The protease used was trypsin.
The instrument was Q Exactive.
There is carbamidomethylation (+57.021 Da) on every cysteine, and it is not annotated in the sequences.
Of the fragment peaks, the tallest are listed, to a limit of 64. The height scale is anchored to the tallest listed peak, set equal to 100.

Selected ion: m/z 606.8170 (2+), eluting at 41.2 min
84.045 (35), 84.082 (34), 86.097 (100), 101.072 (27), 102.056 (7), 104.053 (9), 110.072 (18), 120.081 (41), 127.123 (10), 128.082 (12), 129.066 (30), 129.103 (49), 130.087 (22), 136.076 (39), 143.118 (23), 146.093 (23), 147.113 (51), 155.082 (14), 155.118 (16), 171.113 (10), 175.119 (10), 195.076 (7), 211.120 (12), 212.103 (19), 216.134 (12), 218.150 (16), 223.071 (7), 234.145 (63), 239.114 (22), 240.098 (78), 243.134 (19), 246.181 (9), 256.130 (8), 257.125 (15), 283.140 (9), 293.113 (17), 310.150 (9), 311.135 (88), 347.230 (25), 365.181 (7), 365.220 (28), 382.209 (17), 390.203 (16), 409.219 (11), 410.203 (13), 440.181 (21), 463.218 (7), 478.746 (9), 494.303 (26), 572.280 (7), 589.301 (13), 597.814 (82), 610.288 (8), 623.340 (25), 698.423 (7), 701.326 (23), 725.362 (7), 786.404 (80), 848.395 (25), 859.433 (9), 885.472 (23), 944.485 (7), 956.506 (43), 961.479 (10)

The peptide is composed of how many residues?
10 residues in total.

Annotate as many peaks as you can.
147.113 = y_1 | 234.145 = y_2 | 347.230 = y_3 | 623.340 = y_5 | 786.404 = y_6 | 885.472 = y_7 | 956.506 = y_8 | 257.125 = b_2 | 129.103 = y_1-H2O | 130.087 = y_1-NH3 | 216.134 = y_2-H2O | 239.114 = b_2-H2O | 240.098 = b_2-NH3 | 310.150 = b_3-H2O | 311.135 = b_3-NH3 | 409.219 = b_4-H2O | 410.203 = b_4-NH3 | 572.280 = b_5-H2O | 701.326 = b_6-H2O | 848.395 = b_7-H2O | 961.479 = b_8-H2O | 101.072 = a_1 | 597.814 = precursor-H2O++ | 143.118 = internal AV-CO | 171.113 = internal AV | 293.113 = internal YE | 390.203 = internal EFL | 440.181 = internal YEF | 463.218 = internal AVYE | 84.045 = immonium E-H2O | 84.082 = immonium K-NH3 | 86.097 = immonium L/I | 102.056 = immonium E | 120.081 = immonium F | 136.076 = immonium Y

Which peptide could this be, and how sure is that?
QQAVYEFLSK
Probability: 99%

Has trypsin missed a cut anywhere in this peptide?
Count: 0.

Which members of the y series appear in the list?
y1, y2, y3, y5, y6, y7 and y8.

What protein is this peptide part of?
SMEK domain-containing protein (GPY51_04850, A0A6L9JKB8), residues 152 to 161.